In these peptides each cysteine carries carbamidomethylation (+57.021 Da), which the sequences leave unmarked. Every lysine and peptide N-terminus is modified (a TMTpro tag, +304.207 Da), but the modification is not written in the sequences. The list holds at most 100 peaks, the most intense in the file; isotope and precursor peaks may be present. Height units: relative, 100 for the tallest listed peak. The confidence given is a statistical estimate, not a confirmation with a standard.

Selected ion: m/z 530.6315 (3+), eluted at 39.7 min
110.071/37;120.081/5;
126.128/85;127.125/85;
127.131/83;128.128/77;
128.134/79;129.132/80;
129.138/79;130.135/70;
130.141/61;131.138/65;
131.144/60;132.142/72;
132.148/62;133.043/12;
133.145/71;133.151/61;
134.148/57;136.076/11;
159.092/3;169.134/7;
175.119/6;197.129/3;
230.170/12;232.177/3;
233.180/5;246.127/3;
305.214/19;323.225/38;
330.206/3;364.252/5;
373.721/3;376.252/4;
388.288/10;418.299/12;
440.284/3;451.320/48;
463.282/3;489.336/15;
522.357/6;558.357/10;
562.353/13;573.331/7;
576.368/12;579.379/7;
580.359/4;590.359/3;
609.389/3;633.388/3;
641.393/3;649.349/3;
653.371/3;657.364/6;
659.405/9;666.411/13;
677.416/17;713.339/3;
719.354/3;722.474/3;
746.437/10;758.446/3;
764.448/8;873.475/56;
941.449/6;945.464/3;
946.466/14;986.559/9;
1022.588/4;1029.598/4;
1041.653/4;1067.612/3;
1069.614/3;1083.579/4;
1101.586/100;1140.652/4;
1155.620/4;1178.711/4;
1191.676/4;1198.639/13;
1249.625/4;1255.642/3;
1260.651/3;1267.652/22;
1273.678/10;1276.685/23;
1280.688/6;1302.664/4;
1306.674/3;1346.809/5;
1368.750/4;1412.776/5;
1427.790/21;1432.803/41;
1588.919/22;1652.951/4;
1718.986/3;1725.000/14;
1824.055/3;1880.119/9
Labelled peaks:
- 127.13: reporter
- 126.13: reporter
- 127.13: reporter
- 129.13: reporter
- 129.14: reporter
- 128.13: reporter
- 128.13: reporter
- 132.14: reporter
- 133.15: reporter
- 130.14: reporter
- 131.14: reporter
- 132.15: reporter
- 130.14: reporter
- 133.15: reporter
- 131.14: reporter
- 134.15: reporter
- 451.32: y(1)
- 305.21: intact tag
- 677.42: b(4)
- 489.34: b(2)
- 666.41: y(3)
- 562.35: y(2)-NH3
- 418.30: b(1)
- 576.37: b(3)
- 133.04: imm. C(cam)
- 558.36: b(3)-H2O
- 746.44: b(5)-H2O
- 659.41: b(4)-H2O
- 764.45: b(5)
- 579.38: y(2)
Likeliest peptide: LASTSCSQK (very strong, 99%)
Mods: only the fixed ones
Mass error: -0.8 ppm
Explained intensity: 67%
From protein: Transforming, acidic coiled-coil containing protein 1 (Tacc1, A0ABK0LGK2)
Position in protein: 526-534
Order not shown by the fragments: none

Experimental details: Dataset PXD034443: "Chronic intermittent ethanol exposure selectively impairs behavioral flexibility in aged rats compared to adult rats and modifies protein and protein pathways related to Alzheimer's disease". This sample is of Rattus norvegicus origin. The sample: material: hippocampus; time: young adult (8 weeks old at start); tmt mix: ethanol gavage and water gavage rats; fraction: 10. The proteins were cleaved with trypsin. Source instrument: Q Exactive HF.